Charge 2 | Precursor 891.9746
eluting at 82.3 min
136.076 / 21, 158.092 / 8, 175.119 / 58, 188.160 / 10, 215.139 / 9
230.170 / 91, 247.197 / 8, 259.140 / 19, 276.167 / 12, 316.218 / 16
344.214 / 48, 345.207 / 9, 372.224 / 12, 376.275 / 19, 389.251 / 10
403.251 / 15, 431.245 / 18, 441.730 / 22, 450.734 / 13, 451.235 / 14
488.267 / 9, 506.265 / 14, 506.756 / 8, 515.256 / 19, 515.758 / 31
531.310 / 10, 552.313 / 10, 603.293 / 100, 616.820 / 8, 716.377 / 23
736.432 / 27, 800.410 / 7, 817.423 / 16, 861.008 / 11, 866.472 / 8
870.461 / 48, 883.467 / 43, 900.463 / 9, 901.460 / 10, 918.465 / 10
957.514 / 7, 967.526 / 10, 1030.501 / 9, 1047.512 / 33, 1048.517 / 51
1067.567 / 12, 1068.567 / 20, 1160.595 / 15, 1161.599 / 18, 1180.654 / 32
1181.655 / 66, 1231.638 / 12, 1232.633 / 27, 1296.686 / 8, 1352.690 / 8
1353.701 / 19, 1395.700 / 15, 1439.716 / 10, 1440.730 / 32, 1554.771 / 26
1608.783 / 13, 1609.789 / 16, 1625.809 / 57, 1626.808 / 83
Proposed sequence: [TMT6plex]-NSGDITTELAYLTR (0.99)
PTMs: a TMT 6/10/11-plex tag on the N-terminus
Calculated monoisotopic mass: 1781.9362 Da
Share of listed intensity explained: 50%
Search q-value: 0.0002
Observed mass: 1781.935 Da
Residues the ladder does not order: none
Peak assignments: {"immonium Y": 136.076, "y1-NH3": 158.092, "y1": 175.119, "int(IT)": 215.139, "tag ion": 230.170, "y2-NH3": 259.140, "y2": 276.167, "a1": 316.218, "b1": 344.214, "y3-NH3": 372.224, "y3": 389.251, "a2": 403.251, "b2": 431.245, "b3": 488.267, "y4": 552.313, "b4": 603.293, "b5": 716.377, "y6": 736.432, "b6": 817.423, "p-NH3^2": 883.467, "b7-H2O": 900.463, "b7-H2O isotope": 901.460, "b7": 918.465, "b8": 1047.512, "y9": 1067.567, "b9": 1160.595, "b9 isotope": 1161.599, "y10": 1180.654, "b10": 1231.638, "y12": 1352.690}

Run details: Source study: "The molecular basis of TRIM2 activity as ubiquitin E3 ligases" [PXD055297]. Species in the dataset: Homo sapiens and Mus musculus. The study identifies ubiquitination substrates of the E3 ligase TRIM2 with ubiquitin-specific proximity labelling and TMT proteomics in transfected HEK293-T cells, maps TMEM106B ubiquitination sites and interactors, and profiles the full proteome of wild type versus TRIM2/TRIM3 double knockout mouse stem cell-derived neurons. Recorded for this sample: method: TMT isobaric labelling, high pH reversed-phase fractionation, nanoLC-MS/MS DDA; fraction: fraction 10. Digestion enzyme: trypsin. These are HCD spectra.